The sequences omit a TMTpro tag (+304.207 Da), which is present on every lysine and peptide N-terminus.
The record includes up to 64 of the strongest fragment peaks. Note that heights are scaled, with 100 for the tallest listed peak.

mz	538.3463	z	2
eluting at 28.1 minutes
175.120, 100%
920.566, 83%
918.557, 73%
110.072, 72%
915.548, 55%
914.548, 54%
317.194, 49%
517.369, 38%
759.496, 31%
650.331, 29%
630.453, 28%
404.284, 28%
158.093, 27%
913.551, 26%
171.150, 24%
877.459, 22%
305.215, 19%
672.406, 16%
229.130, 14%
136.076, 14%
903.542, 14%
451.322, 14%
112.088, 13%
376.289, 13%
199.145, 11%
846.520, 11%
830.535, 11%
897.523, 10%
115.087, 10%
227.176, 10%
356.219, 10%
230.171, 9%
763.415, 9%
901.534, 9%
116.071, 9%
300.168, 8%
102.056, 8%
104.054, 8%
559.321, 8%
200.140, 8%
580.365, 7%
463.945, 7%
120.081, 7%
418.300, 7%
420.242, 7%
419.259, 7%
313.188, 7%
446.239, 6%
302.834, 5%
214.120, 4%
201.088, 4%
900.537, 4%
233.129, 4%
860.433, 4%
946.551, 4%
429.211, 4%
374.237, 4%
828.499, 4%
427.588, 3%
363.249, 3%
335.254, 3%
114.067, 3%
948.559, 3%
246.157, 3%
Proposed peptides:
1. VLLEAAR 0.85
2. VLIEAAR 0.15
These differ only by I and L, which have the same mass.
Precursor error: +5.4 ppm
Matched intensity: 39%
Backbone bonds with an ion: 6 of 6
Residues whose order the peaks leave open: none
Interpreted peaks (first sequence): immonium E (102.06) | immonium R-NH3 (112.09) | y(1)-NH3 (158.09) | y(1) (175.12) | y(2)-NH3 (229.13) | y(2) (246.16) | y(3)-NH3 (300.17) | tag ion (305.22) | y(3) (317.19) | internal LLE (356.22) | a(1) (376.29) | b(1) (404.28) | y(4)-NH3 (429.21) | y(4) (446.24) | b(2) (517.37) | y(5) (559.32) | b(3) (630.45) | y(6) (672.41) | b(4) (759.50) | b(5) (830.54)

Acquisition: Sample source (organism): Mus musculus. Recorded for this sample: run type: fraction series; material: liver; fraction: 40. Protease: trypsin. Peptides were fragmented with HCD and the spectra were recorded on Orbitrap Exploris 480.